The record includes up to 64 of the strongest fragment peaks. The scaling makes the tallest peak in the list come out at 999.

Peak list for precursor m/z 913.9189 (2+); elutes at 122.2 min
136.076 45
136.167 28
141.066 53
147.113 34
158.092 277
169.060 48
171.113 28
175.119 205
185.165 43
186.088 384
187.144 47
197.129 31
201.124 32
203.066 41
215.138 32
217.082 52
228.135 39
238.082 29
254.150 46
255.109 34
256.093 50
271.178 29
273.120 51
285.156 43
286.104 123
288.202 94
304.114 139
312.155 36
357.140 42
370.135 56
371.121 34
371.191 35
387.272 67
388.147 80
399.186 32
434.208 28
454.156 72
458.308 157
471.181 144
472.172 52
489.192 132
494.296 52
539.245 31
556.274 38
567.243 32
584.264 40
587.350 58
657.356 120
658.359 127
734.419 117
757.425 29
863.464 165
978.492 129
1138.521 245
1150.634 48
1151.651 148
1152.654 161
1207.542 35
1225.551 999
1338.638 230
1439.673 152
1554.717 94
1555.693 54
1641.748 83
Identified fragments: {"1225.551": "y10", "186.088": "b2", "158.092": "a2", "1138.521": "y9", "1338.638": "y11", "175.119": "y1", "863.464": "y7", "458.308": "y4", "1439.673": "y12", "471.181": "b5-18", "304.114": "int SDT", "489.192": "b5", "978.492": "y8", "286.104": "int SDT-18", "734.419": "y6", "1554.717": "y13", "288.202": "y2", "1641.748": "y14", "388.147": "b4", "387.272": "y3", "587.350": "y5", "370.135": "b4-18", "472.172": "b5-17", "217.082": "int DT", "273.120": "b3", "256.093": "b3-17", "169.060": "b2-17", "187.144": "int TI-28", "203.066": "int SD", "584.264": "b6-18", "1207.542": "y10-18", "255.109": "b3-18", "371.121": "b4-17", "201.124": "int IS", "215.138": "int TI", "197.129": "int TI-18", "271.178": "y2-17", "171.113": "int AV"}
Shortlist: {"NASDTISC(+57.02)DEFEAVIR": 0.99}
Modifications: carbamidomethylation on C8
Formula: C75H119N21O30S
Calculated monoisotopic mass: 1825.8152 Da
Precursor error: +4.4 ppm
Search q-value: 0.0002
Neutral mass: 1825.823 Da
Order not shown by the fragments: N1-A2

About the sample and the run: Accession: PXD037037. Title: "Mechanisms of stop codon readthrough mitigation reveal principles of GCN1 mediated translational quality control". The study's record names Caenorhabditis elegans and Homo sapiens. Peptides were generated by digestion with trypsin. Data were collected with HCD fragmentation on Q Exactive HF.